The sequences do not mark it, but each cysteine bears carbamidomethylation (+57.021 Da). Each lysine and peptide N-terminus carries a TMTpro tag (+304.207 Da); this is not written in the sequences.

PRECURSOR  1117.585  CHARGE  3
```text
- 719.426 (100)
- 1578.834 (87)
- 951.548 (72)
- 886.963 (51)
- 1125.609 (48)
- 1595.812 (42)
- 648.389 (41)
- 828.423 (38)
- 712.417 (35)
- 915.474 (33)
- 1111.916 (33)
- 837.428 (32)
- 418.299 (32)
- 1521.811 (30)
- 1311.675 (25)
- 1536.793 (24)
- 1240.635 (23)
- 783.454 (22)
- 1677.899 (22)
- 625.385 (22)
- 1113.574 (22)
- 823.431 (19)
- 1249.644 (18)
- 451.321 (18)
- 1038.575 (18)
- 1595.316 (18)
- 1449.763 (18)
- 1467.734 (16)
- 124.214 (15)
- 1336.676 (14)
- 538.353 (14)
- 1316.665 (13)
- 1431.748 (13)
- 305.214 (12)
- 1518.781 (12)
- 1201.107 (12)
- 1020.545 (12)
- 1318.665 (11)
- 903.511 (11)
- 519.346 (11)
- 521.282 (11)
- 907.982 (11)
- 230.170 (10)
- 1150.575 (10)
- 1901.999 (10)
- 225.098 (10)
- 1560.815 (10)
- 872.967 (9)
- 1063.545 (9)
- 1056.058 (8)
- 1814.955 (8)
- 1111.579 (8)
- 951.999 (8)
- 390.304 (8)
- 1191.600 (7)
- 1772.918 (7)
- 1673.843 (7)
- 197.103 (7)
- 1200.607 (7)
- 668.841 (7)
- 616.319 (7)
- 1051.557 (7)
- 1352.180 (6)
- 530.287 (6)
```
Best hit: LTEAPSCSVSISHVGPIADSSPAASSSK (prob. 0.99)
Elemental formula: C130[13C]14H238N34[15N]4O50S
Calculated mass: 3349.7321 Da
Matched intensity: 87%
Backbone bonds with an ion: 24 of 27
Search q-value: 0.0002
Precursor neutral mass: 3349.733 Da
Order taken from the database: P5-S6, P16-I17, P22-A23
Fragment ions:
```text
- 719.426 (100) <b4>
- 1578.834 (87) <y14>
- 951.548 (72) <y7>
- 886.963 (51) <b14(2+)>
- 1125.609 (48) <y9>
- 1595.812 (42) <unassigned>
- 648.389 (41) <b3>
- 828.423 (38) <b13-18(2+)>
- 712.417 (35) <y4>
- 915.474 (33) <b15(2+)>
- 1111.916 (33) <p-17(3+)>
- 837.428 (32) <b13(2+)>
- 418.299 (32) <b1>
- 1521.811 (30) <y13>
- 1311.675 (25) <y11>
- 1536.793 (24) <b12>
- 1240.635 (23) <y10>
- 783.454 (22) <y5>
- 1677.899 (22) <y15>
- 625.385 (22) <y3>
- 1113.574 (22) <b19(2+)>
- 823.431 (19) <unassigned>
- 1249.644 (18) <b9>
- 451.321 (18) <y1>
- 1038.575 (18) <y8>
- 1595.316 (18) <unassigned>
- 1449.763 (18) <b11>
- 1467.734 (16) <unassigned>
- 124.214 (15) <unassigned>
- 1336.676 (14) <b10>
- 538.353 (14) <y2>
- 1316.665 (13) <y24(2+)>
- 1431.748 (13) <b11-18>
- 305.214 (12) <intact tag>
- 1518.781 (12) <b12-18>
- 1201.107 (12) <b21(2+)+i>
- 1020.545 (12) <b17(2+)>
- 1318.665 (11) <b10-18>
- 903.511 (11) <b6>
- 519.346 (11) <b2>
- 521.282 (11) <unassigned>
- 907.982 (11) <y16(2+)>
- 230.170 (10) <unassigned>
- 1150.575 (10) <b8>
- 1901.999 (10) <y17>
- 225.098 (10) <internal SH>
- 1560.815 (10) <y14-18>
- 872.967 (9) <unassigned>
- 1063.545 (9) <b7>
- 1056.058 (8) <b18(2+)>
- 1814.955 (8) <y16>
- 1111.579 (8) <p-18(3+)>
- 951.999 (8) <unassigned>
- 390.304 (8) <a1>
- 1191.600 (7) <b21-18(2+)>
- 1772.918 (7) <b14>
- 1673.843 (7) <b13>
- 197.103 (7) <internal SH-28>
- 1200.607 (7) <b21(2+)>
- 668.841 (7) <unassigned>
- 616.319 (7) <unassigned>
- 1051.557 (7) <y19(2+)>
- 1352.180 (6) <y25(2+)>
- 530.287 (6) <unassigned>
```

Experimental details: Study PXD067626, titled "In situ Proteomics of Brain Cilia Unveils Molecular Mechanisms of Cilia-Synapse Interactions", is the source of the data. The biological material was derived from Mus musculus. Conditions of this sample: extract: streptavidin-enriched biotinylated proteins; fraction: fraction 6. Peptides were produced with trypsin as the protease. Peptides were fragmented with HCD.